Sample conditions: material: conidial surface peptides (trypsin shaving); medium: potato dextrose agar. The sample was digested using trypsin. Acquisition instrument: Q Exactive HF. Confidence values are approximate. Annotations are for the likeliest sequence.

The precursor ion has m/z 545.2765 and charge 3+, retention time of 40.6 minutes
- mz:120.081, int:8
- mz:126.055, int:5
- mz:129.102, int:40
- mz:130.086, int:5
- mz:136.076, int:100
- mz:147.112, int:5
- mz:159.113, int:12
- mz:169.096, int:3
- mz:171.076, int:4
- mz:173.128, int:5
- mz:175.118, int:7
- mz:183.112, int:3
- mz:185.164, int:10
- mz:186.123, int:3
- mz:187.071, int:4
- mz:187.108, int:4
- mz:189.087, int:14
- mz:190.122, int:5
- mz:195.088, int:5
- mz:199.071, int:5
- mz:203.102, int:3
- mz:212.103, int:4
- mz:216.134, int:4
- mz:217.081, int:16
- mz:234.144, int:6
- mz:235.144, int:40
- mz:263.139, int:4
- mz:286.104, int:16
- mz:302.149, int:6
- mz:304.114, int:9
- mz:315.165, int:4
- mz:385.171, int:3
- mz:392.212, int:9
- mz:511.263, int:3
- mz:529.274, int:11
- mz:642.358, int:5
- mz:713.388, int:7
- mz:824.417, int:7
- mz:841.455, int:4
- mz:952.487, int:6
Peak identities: 147.112 [y1 +K], 234.144 [y2 +S], 392.212 [y4 +GT], 529.274 [y5 +H], 642.358 [y6 +L], 713.388 [y7 +A], 841.455 [y8 +Q], 263.139 [b2 +YV], 129.102 [y1-H2O], 130.086 [y1-NH3], 216.134 [y2-H2O], 511.263 [y5-H2O], 824.417 [y8-NH3], 952.487 [y9-NH3], 235.144 [a2], 159.113 [VS-CO internal], 169.096 [VS-H2O internal], 171.076 [TS-H2O internal], 187.108 [VS internal], 189.087 [TS internal], 195.088 [HG internal], 199.071 [SE-H2O internal], 217.081 [SE internal], 286.104 [SES-H2O internal], 304.114 [SES internal], 315.165 [SVQ internal], 136.076 [imm. Y]
Match: YVSESVQQALHGTSK
Match probability: 99%
Alternative assignments: none
Modifications: none | Formula: C70H112N20O25 | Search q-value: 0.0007 | Source protein: Glucose-repressible gene protein (ALT_7230, A0AAN5YLY5) | Residues whose order the peaks leave open: Y1-V2, S3-Q7, G12-T13